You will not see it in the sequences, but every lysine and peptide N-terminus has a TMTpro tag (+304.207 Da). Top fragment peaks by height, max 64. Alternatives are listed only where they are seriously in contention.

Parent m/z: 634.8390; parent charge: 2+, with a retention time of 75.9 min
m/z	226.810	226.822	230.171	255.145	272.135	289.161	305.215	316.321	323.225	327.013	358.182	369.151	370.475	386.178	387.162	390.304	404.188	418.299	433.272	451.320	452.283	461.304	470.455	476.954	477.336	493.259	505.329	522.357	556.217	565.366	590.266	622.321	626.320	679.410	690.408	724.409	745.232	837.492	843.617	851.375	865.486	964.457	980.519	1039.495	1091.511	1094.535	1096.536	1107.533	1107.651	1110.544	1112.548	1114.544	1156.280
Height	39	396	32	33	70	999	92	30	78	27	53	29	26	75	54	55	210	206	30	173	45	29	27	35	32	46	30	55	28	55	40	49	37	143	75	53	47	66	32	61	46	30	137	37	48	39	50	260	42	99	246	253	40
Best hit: LFNWN(deam)GGR
Probability correct: 0.99
Could also be: none
Modifications: deamidation on N5
Formula: C52[13C]7H86N14[15N]2O15
Precursor error: +0.0 ppm
Share of listed intensity explained: 47%
Backbone bonds with an ion: 5 of 7
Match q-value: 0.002
Observed mass: 1267.663 Da
Order not fixed by the main ion series: G6-R8
Assignments:
289.161 y3
404.188 y4
590.266 y5
851.375 y7
418.299 b1
565.366 b2
679.410 b3
865.486 b4
980.519 b5
272.135 y3-17
386.178 y4-18
387.162 y4-17
390.304 a1
837.492 a4
626.320 precursor-17^2
305.215 tag ion

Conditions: Peptides were produced with trypsin as the protease. Mass spectrometer used: Orbitrap Fusion Lumos.